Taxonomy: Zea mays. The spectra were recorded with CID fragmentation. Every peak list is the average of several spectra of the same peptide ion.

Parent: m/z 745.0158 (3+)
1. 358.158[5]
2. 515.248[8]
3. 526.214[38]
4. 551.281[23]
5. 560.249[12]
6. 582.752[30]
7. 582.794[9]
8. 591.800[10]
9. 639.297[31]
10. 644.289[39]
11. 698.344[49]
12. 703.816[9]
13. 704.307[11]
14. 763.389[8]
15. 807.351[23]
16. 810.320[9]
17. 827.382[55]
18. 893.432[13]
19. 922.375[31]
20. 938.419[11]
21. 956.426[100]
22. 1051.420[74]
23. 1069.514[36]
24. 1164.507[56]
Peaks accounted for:
551.281 → y5
698.344 → y6
827.382 → y7
956.426 → y8
1069.514 → y9
591.800 → y10 2+
515.248 → b5
644.289 → b6
807.351 → b7
922.375 → b8
1051.420 → b9
526.214 → b9 2+
1164.507 → b10
582.752 → b10 2+
639.297 → b11 2+
703.816 → b12 2+
763.389 → y7-CH4SO
938.419 → y8-H2O
582.794 → y10-H2O 2+
358.158 → int DEL
704.307 → b12 2+ M+1
Match: RATGEEYDELIEEFM(+15.99)SAVK (99%)
Modified residues: oxidation on M15
Chemical formula: C96H149N23O36S
Share of listed intensity explained: 95%
Stretches of unproven order: R1-E5, M15-K19